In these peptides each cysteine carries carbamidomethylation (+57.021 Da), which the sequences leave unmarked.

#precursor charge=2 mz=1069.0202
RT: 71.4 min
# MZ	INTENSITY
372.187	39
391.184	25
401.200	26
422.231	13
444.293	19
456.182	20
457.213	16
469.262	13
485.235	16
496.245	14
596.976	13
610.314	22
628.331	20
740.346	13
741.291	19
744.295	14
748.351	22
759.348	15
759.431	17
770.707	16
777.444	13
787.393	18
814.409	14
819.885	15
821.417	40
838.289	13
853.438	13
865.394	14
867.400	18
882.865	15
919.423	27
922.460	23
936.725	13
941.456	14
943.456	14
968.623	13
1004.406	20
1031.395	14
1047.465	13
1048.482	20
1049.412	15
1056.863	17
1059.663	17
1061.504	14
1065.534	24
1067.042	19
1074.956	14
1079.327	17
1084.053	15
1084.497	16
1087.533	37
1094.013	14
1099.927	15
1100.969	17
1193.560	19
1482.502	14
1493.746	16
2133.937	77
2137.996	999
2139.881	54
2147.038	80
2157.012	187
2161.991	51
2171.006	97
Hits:
* GELTVQWNEASTPDITGYR, probability 90%
Modified residues: none
Monoisotopic mass: 2136.0124 Da
Mass error: +6.3 ppm
Explained intensity: 7%
Bonds covered: 7 of 18
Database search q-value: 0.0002
Measured neutral mass: 2136.026 Da
Order taken from the database: G1-L3, V5-Q6, N8-S11, P13-I15, T16-R19
Fragment annotation:
496.245	y4
821.417	y7
922.460	y8
919.423	y16++
401.200	b4
628.331	b6
814.409	b7
610.314	b6-H2O

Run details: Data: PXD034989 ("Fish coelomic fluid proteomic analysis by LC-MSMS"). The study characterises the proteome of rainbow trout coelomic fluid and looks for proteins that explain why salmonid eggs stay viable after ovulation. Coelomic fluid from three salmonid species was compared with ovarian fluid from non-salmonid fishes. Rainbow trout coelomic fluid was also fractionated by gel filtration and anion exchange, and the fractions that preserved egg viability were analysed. Protease used: trypsin. Instrument: timsTOF Pro.